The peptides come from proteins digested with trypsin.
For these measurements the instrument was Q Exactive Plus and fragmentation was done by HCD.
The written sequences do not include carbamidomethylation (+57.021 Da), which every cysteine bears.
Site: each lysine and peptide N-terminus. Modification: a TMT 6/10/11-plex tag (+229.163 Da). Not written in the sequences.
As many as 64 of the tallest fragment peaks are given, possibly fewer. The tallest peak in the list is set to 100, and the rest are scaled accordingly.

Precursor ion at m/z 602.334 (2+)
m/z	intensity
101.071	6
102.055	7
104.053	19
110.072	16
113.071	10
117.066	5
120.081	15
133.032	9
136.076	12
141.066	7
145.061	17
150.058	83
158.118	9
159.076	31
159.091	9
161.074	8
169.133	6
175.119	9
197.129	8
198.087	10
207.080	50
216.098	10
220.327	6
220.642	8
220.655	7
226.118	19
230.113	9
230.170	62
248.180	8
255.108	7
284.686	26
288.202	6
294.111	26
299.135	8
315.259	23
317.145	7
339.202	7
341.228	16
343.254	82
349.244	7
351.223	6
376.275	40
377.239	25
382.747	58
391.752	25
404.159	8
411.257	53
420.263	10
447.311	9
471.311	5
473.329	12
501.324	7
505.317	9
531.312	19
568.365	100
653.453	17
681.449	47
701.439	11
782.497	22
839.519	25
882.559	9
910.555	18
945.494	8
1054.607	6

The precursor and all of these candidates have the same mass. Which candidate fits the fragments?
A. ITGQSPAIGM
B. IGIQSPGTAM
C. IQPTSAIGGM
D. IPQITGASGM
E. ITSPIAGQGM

Option: D; peptide: IPQITGASGM. Tally of matched b and y ions: 5 for A, 3 for B, 6 for C, 10 for D and 4 for E.

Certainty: near certain
Peak assignments:
150.06	y1
207.08	y2
294.11	y3
343.25	b1
568.37	b3
681.45	b4
782.50	b5
839.52	b6
910.56	b7
1054.61	b9
404.16	y5-H2O
315.26	a1
653.45	a4
882.56	a7
117.07	internal-SG-CO
141.07	internal-TG-H2O
145.06	internal-SG
159.08	internal-TG
198.09	internal-GAS-H2O
216.10	internal-GAS
226.12	internal-PQ
230.11	internal-TGA
317.15	internal-TGAS
339.20	internal-PQI
101.07	Imm-Q
104.05	Imm-M
230.17	intact tag